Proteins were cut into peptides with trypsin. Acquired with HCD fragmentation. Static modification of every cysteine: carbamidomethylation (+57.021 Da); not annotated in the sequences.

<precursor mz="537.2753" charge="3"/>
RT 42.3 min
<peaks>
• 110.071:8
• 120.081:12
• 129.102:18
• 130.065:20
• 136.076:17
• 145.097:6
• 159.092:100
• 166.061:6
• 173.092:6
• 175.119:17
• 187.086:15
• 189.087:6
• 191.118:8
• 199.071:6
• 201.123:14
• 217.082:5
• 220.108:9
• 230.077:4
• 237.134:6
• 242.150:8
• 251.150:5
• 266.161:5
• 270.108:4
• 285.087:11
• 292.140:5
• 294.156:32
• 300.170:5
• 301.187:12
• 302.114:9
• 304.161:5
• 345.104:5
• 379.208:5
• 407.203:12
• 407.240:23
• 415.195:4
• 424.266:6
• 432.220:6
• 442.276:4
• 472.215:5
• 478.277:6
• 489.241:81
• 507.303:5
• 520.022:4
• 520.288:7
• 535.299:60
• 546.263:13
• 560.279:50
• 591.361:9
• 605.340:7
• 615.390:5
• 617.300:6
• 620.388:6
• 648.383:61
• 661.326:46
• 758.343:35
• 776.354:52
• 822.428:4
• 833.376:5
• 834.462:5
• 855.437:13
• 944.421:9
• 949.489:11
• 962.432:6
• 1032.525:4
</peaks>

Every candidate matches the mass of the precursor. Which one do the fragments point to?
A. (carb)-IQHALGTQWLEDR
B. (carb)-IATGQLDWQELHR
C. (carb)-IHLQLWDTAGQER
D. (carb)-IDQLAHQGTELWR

C. A count of matched b and y ions gives 1 for A, 1 for B, 14 for C and 1 for D.

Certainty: 0.99
Ions assigned: [(110.07, "H immonium"), (129.10, "a1"), (145.10, "int. TA-CO"), (159.09, "W immonium"), (173.09, "int. TA"), (175.12, "y1"), (189.09, "int. DT-CO"), (199.07, "int. DT-H2O"), (217.08, "int. DT"), (242.15, "int. LQ"), (251.15, "int. HL"), (266.16, "a2"), (294.16, "b2"), (300.17, "int. LW"), (302.11, "int. WD"), (304.16, "y2"), (379.21, "int. HLQ"), (407.24, "b3"), (415.20, "y3-NH3"), (432.22, "y3"), (472.22, "y4-NH3"), (489.24, "y4"), (507.30, "a4"), (535.30, "b4"), (560.28, "y5"), (620.39, "a5"), (648.38, "b5"), (661.33, "y6"), (758.34, "y7-H2O"), (776.35, "y7"), (834.46, "b6"), (944.42, "y8-H2O"), (949.49, "b7"), (962.43, "y8"), (1032.53, "b8-H2O")]